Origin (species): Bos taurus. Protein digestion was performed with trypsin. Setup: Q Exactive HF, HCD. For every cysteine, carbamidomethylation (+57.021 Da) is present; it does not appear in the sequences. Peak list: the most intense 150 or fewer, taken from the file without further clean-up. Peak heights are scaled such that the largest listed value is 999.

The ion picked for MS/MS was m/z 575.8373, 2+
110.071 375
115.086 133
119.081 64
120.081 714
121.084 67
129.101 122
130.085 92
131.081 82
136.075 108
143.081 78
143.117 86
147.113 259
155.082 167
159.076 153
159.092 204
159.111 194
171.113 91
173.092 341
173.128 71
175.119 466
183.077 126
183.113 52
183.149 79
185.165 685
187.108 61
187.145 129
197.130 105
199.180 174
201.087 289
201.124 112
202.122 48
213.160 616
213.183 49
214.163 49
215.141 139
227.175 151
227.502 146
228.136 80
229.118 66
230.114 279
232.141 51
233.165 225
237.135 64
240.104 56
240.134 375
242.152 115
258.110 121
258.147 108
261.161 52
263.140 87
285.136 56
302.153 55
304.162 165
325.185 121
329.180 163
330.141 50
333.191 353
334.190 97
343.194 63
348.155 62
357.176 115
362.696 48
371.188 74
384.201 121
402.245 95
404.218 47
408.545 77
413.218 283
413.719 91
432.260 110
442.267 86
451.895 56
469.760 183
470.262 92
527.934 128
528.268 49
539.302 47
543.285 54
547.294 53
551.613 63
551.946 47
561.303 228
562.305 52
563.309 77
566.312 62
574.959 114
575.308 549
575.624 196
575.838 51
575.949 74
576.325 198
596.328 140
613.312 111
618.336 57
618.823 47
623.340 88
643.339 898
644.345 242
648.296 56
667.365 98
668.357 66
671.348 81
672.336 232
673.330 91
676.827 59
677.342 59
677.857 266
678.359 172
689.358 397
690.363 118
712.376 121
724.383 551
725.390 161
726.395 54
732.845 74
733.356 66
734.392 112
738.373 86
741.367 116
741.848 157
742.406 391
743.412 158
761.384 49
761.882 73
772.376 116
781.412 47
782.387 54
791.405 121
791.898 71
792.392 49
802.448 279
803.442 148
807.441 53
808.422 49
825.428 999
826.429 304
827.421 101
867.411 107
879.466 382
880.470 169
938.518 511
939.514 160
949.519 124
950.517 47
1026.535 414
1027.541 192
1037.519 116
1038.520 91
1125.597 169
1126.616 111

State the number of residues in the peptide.
A total of 12 residues.

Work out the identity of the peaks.
y1+	175.119
y2+	232.141
y4+	402.245
y5+	539.302
y6+	596.328
y7+	667.365
y7++	334.190
y8+	724.383
y8++	362.696
y9+	825.428
y9++	413.218
y10+	938.518
y10++	469.760
b2+	213.160
y9-H2O++	404.218
a2+	185.165
precursor++	575.838
internal GIG	228.136
internal TGA	230.114
immonium H	110.071
b2+ M+1	214.163
y9++ M+1	413.719
y10++ M+1	470.262
y8+ M+1	725.390
y8+ M+2	726.395
y9+ M+1	826.429
y10+ M+1	939.514

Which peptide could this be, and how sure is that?
  VLITGAGHGIGR (confident)

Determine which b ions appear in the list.
b2.

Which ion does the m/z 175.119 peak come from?
The peak at m/z 175.119 is assigned to y1+, which represents the last residue (R), charge 1+.

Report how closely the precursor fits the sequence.
Calculated m/z 575.8382 implies an error of -1.6 ppm.